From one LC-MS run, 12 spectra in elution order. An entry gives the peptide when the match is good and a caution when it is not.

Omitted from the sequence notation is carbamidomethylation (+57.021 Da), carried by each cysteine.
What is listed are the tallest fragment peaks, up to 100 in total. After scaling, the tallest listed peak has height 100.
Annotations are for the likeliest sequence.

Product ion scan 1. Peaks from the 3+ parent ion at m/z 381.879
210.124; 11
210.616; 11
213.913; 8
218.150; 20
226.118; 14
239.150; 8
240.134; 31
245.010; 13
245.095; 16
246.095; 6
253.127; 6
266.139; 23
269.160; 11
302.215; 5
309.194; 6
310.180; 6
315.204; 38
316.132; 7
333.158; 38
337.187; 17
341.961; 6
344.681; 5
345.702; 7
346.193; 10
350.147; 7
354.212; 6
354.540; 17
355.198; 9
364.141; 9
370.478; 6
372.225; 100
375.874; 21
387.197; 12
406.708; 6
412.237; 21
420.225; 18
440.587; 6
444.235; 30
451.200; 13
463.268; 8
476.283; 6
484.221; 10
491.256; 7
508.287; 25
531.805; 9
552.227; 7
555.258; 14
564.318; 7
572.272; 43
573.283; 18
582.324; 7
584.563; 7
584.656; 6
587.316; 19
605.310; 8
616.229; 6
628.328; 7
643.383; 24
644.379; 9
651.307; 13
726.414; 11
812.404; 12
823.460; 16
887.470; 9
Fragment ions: y2 at 218.150; GPA internal at 226.118; b2-H2O at 239.150; b2-NH3 at 240.134; PM[+15.9949] internal at 245.095; y3 at 315.204; PM[+15.9949]A internal at 316.132; b3-NH3 at 337.187; b3 at 354.212; y4-NH3 at 355.198; y4 at 372.225; precursor-H2O+++ at 375.874; y7-NH3++ at 387.197; b7-NH3++ at 406.708; y8-CH4SO++ at 412.237; y8++ at 444.235; b4-NH3 at 484.221; y9++ at 508.287; b5-NH3 at 555.258; y6 at 643.383; y7-CH4SO at 726.414; b7-NH3 at 812.404; y8 at 887.470
Candidates, best first: {"QKPM[+15.9949]AK[+72.0211]GPAK": "75%"}
Observed mass: 1142.615 Da

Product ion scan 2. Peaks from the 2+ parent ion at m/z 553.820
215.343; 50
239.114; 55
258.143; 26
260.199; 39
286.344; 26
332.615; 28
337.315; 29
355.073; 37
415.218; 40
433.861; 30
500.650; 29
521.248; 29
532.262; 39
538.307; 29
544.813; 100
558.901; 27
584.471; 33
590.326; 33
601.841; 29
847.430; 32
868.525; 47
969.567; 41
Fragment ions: nothing assigned
Candidates, best first: no peptide assigned
Observed mass: 1105.625 Da

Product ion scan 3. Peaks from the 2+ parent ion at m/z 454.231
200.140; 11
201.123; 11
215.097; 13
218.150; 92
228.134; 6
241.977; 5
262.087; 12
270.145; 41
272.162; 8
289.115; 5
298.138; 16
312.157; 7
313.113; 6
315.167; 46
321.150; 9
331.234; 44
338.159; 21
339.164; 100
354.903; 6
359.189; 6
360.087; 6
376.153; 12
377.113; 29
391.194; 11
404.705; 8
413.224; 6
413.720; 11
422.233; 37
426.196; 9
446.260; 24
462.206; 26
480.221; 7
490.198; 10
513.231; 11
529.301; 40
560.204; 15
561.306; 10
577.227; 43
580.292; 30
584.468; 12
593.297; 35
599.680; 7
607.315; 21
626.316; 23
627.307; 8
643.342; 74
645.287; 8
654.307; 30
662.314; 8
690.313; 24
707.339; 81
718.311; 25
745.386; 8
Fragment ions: y2-H2O at 200.140; y2-NH3 at 201.123; y2 at 218.150; b4++ at 289.115; b2-NH3 at 298.138; b2 at 315.167; y3 at 331.234; M[+15.9949]DL internal at 376.153; NM[+15.9949]D internal at 377.113; precursor-CH4SO++ at 422.233; y4 at 446.260; b3 at 462.206; NM[+15.9949]DL internal at 490.198; b4-CH4SO at 513.231; y5-CH4SO at 529.301; b4-NH3 at 560.204; b4 at 577.227; y5 at 593.297; b5-CH4SO at 626.316; y6-CH4SO at 643.342; a5 at 662.314; b5 at 690.313; y6 at 707.339
Candidates, best first: {"K[+72.0211]NM[+15.9949]DLAK": "90%"}
Backbone bonds with an ion: 5 of 6
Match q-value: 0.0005
Observed mass: 906.447 Da

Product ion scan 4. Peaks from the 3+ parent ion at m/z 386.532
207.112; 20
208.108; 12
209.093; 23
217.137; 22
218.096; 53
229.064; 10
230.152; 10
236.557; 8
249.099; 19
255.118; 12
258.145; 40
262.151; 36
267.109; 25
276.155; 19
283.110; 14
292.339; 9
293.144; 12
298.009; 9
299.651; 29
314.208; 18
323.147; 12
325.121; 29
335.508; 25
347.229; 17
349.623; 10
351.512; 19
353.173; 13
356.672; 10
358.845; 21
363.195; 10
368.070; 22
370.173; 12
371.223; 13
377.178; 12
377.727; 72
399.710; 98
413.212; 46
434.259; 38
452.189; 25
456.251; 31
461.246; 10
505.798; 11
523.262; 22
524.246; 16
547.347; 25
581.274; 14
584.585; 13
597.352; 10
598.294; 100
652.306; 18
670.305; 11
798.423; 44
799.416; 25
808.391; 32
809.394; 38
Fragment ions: y3++ at 207.112; a2 at 218.096; b2-NH3 at 229.064; HE-H2O internal at 249.099; y2-H2O at 258.145; HE internal at 267.109; y2 at 276.155; y5++ at 299.651; LK[+72.0211] internal at 314.208; GQH internal at 323.147; y6++ at 399.710; y3 at 413.212; GQHE internal at 452.189; y7++ at 456.251; y4-H2O at 523.262; y4-NH3 at 524.246; y5-NH3 at 581.274; y5 at 598.294; y6 at 798.423
Candidates, best first: {"NMLK[+72.0211]GQHEK via the M+1 peak": "90%"}
Backbone bonds with an ion: 5 of 8
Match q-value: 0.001
Observed mass: 1156.574 Da (M+1 peak)

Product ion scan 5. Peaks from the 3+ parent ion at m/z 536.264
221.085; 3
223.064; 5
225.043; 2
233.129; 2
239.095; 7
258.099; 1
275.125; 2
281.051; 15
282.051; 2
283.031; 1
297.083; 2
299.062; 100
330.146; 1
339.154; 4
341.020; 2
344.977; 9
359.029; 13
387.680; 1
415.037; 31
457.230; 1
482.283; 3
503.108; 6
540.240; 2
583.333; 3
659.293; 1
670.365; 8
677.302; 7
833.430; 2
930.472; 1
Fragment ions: b2 at 275.125; b5-H2O++ at 330.146; b5++ at 339.154; b6++ at 387.680; b3-H2O at 457.230; y4 at 482.283; y5 at 583.333; b5-H2O at 659.293; y6 at 670.365; b5 at 677.302; y7 at 833.430; y8 at 930.472
Candidates, best first: {"HHK[+72.0211]SDPYSTGHLR": "75%"}
Observed mass: 1605.770 Da

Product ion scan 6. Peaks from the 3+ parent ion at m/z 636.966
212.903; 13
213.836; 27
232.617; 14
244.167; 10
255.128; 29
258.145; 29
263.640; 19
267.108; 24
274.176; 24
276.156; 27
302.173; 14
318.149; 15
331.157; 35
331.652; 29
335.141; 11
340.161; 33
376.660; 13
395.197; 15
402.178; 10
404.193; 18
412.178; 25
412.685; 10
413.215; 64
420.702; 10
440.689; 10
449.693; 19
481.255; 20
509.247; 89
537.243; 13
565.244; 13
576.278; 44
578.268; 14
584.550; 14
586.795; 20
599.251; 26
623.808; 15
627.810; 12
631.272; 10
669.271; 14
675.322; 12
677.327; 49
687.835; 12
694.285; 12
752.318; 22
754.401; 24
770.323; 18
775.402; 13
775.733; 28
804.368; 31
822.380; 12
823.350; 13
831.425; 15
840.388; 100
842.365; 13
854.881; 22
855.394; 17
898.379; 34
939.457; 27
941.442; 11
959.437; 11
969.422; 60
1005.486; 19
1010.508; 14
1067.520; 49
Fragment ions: b4++ at 255.128; y2-H2O at 258.145; HE internal at 267.108; y2 at 276.156; b5++ at 335.141; b6-H2O++ at 376.660; b3 at 395.197; TYH internal at 402.178; b7-H2O++ at 412.178; y3 at 413.215; y6++ at 420.702; b8-H2O++ at 440.689; b8++ at 449.693; a4 at 481.255; b4 at 509.247; YTYH internal at 565.244; y4 at 576.278; b5 at 669.271; y5 at 677.327; b6-H2O at 752.318; b6 at 770.323; y6-H2O at 822.380; b7-H2O at 823.350; y6 at 840.388; b8 at 898.379; y7 at 939.457; b9 at 969.422; y8 at 1010.508; y9 at 1067.520
Candidates, best first: {"HGK[+72.0211]NCTAGAVYTYHEK via the M+1 peak": "90%"}
Backbone bonds with an ion: 12 of 15
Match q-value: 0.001
Observed mass: 1907.876 Da (M+1 peak)

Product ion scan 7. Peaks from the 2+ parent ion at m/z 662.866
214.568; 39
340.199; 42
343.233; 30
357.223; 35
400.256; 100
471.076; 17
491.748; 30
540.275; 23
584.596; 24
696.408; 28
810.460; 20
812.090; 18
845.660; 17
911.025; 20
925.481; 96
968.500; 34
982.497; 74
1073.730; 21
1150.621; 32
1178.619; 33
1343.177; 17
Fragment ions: b2-NH3 at 340.199; y3 at 343.233; b2 at 357.223; y4 at 400.256; b8++ at 491.748; b9++ at 540.275; b5 at 696.408; b6 at 810.460; b7 at 925.481; y9 at 968.500; b8 at 982.497; a10 at 1150.621; b10 at 1178.619
Candidates, best first: {"K[+72.0211]RPLENDGPVK": "70%"}
Observed mass: 1323.717 Da

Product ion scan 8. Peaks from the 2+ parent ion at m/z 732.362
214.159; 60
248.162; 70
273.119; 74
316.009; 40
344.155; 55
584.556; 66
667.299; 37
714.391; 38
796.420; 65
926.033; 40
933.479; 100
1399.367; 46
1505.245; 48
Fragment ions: y2 at 248.162; b3 at 273.119; b4 at 344.155; b6 at 667.299; y6 at 796.420; y7 at 933.479
Candidates, best first: {"TGNAWHSK[+72.0211]NFTK via the M+1 peak": "40%"}
Observed mass: 1462.709 Da (M+1 peak)

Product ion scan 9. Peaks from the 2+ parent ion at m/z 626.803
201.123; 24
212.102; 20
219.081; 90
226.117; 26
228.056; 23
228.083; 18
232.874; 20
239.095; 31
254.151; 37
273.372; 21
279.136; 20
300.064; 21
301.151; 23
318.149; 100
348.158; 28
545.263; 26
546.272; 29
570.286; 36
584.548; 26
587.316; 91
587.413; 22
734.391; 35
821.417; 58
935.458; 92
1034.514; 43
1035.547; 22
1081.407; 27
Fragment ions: b2 at 219.081; b3-CH4SO at 254.151; VNS internal at 301.151; b3 at 318.149; y4-NH3 at 570.286; y4 at 587.316; y5 at 734.391; y6 at 821.417; y7 at 935.458
Candidates, best first: {"M[+15.9949]AVNSFPK[+72.0211]DR": "75%"}
Observed mass: 1251.591 Da

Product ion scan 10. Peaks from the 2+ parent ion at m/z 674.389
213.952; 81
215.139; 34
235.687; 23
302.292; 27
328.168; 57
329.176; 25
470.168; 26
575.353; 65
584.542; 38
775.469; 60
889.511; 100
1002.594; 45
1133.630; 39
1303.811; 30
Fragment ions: b2 at 215.139; b3-H2O at 328.168; y4 at 575.353; y6 at 775.469; y7 at 889.511; y8 at 1002.594; y9 at 1133.630
Candidates, best first: {"LTMLNTVSK[+72.0211]IR": "75%"}
Observed mass: 1346.763 Da

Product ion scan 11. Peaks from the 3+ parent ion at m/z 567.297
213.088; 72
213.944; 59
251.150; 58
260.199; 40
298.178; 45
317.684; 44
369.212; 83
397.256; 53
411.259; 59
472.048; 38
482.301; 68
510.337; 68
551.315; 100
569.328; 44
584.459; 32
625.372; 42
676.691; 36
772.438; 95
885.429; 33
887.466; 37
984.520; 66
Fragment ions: PD internal at 213.088; LH internal at 251.150; y2 at 260.199; PK[+72.0211] internal at 298.178; b3 at 369.212; y3 at 397.256; PK[+72.0211]I internal at 411.259; b4 at 482.301; y4 at 510.337; b5-H2O at 551.315; b5 at 569.328; y5 at 625.372; y6 at 772.438; y7 at 887.466; y8 at 984.520
Candidates, best first: {"APK[+72.0211]ISM[+15.9949]PDFDLHLK": "40%"}
Observed mass: 1698.869 Da

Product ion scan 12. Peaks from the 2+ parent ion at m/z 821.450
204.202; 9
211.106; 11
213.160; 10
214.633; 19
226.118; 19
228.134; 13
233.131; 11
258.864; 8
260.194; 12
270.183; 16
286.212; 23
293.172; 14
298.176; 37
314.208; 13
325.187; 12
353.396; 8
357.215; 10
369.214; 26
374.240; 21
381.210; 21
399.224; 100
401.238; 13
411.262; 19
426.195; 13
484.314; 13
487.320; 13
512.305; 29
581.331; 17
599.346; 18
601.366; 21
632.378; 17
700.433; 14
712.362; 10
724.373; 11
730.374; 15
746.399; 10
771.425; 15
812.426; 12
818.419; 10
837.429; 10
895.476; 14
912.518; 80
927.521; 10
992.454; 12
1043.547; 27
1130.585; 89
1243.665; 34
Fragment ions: NL internal at 228.134; y2 at 260.194; PK[+72.0211]-CO internal at 270.183; K[+72.0211]I-CO internal at 286.212; PK[+72.0211] internal at 298.176; K[+72.0211]I internal at 314.208; y3-NH3 at 357.215; y3 at 374.240; b3-H2O at 381.210; b3 at 399.224; K[+72.0211]IS internal at 401.238; PK[+72.0211]I internal at 411.262; PDVN internal at 426.195; a4 at 484.314; y4 at 487.320; b4 at 512.305; b5-H2O at 581.331; b5 at 599.346; y5 at 601.366; y6 at 700.433; b6-H2O at 712.362; b6 at 730.374; precursor-H2O++ at 812.426; y8-NH3 at 895.476; y8 at 912.518; y9 at 1043.547; y10 at 1130.585; y11 at 1243.665
Candidates, best first: {"TPK[+72.0211]ISMPDVNLNLK": "75%"}
Observed mass: 1640.885 Da

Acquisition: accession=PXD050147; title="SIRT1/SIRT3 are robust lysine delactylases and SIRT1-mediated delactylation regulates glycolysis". Source species: Homo sapiens. The sample: strain: HepG2; material: cells; health: hepatoblastoma; genotype: SIRT1 knockout; extract: lysine lactylation peptide enrichment (pan anti-Kla). The protease here was trypsin. Spectra were recorded on Q Exactive HF using HCD fragmentation.